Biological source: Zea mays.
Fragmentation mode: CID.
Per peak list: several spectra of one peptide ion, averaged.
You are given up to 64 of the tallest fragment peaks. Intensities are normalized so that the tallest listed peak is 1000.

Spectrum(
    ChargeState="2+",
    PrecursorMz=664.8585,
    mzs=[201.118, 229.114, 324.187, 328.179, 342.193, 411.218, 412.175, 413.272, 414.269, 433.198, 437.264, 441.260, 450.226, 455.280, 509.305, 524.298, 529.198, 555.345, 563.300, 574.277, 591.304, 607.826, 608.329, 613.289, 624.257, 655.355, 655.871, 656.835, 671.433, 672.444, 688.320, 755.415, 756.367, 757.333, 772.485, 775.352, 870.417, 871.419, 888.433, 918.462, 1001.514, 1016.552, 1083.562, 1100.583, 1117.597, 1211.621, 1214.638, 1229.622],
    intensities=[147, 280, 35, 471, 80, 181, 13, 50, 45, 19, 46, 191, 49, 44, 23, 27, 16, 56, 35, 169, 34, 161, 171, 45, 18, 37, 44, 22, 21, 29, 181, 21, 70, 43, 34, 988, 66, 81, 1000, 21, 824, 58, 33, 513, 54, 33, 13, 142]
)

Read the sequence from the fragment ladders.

Taking the precursor at m/z 664.8585 with its charge of 2+, we get a neutral mass of 1327.702 Da.

The y-ion series, read from the C-terminus, with a start of 19.018 (water plus a proton):
y(n) 411.218: +392.200 = a gap, not read here
y(n) 574.277: +163.059 = Y
y(n) 688.320: +114.043 = N
y(n) 775.352: +87.032 = S
y(n) 888.433: +113.081 = L/I
y(n) 1001.514: +113.081 = L/I
y(n) 1100.583: +99.069 = V
y(n) 1229.622: +129.039 = E
Interval from the last y ion to the full peptide (MH+): 99.09 = V

The b series goes from the N-terminus, and its starting value is a proton (1.007):
b2 229.114: +228.107 = a gap, perhaps D + L/I, or E + V, or M + P
b3 328.179: +99.065 = V
b4 441.260: +113.081 = L/I
b(n) 755.415: +314.155 = a gap, perhaps K + W, or Q + W

Putting the steps together: VEVLLSNY{392.200}. This is not a full sequence. Leu and Ile weigh the same, so both are written L.

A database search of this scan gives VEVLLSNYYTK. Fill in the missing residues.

YTK weighs 392.206, for the gap of 392.200.
Peptide mass: 1327.702 Da (calculated).

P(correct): 99%
Marked peaks:
201.118  a2
229.114  b2
324.187  internal EVL-18
328.179  b3
342.193  internal EVL
411.218  y3
413.272  a4
441.260  b4
455.280  internal EVLL
574.277  y4
688.320  y5
755.415  b7
757.333  y6-18
775.352  y6
870.417  y7-18
888.433  y7
1001.514  y8
1083.562  y9-17
1100.583  y9
1211.621  y10-18
1229.622  y10